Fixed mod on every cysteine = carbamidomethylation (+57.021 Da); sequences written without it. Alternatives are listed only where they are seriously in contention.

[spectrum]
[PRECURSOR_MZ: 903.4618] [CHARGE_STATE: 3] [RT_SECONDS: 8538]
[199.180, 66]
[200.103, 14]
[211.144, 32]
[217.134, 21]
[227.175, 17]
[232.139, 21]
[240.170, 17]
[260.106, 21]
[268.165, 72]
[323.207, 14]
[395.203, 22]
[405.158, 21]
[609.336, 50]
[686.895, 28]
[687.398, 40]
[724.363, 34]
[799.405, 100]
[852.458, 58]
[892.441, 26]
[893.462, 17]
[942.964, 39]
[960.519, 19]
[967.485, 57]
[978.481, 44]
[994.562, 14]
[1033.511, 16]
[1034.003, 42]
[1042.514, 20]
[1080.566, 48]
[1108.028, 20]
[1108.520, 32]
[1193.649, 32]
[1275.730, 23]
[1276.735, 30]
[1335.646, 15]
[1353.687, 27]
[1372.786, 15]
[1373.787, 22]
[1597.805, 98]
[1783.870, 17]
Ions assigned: 199.18: a2; 200.10: int QA; 211.14: int PL; 227.18: b2; 232.14: y2; 260.11: int MQ; 268.17: int IGP; 395.20: y3; 405.16: int PFC; 609.34: y5; 724.36: y6; 799.41: y13²⁺; 852.46: y7; 892.44: y15²⁺; 942.96: y16²⁺; 967.49: y8; 978.48: y17²⁺; 1033.51: y18-H2O²⁺; 1034.00: y18-NH3²⁺; 1042.51: y18²⁺; 1080.57: y9; 1108.03: y19²⁺; 1108.52: y19²⁺ iso1; 1193.65: y10; 1353.69: y11; 1597.81: y13; 1783.87: y15
Best candidate: LIGPLMQATGEPFCLLDKDTLYGR (very strong, 99%)
PTMs: only the fixed ones; Formula: C121H194N30O36S2; Monoisotopic mass: 2707.3713 Da; Error: -2.9 ppm; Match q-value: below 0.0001; Species: Cupriavidus metallidurans; Observed mass: 2707.364 Da; Order not fixed by the main ion series: G3-L5, G10-E11, P12-F13, T20-L21, G23-R24

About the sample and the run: The sample was obtained from Cupriavidus metallidurans CH34. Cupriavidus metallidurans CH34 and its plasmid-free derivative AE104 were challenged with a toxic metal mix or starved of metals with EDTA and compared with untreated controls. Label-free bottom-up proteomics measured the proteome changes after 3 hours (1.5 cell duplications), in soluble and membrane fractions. Experimental condition: medium: Tris-buffered mineral salt medium with sodium gluconate. Proteolysis: trypsin. Fragment spectra were generated by HCD and measured on Orbitrap Exploris 480.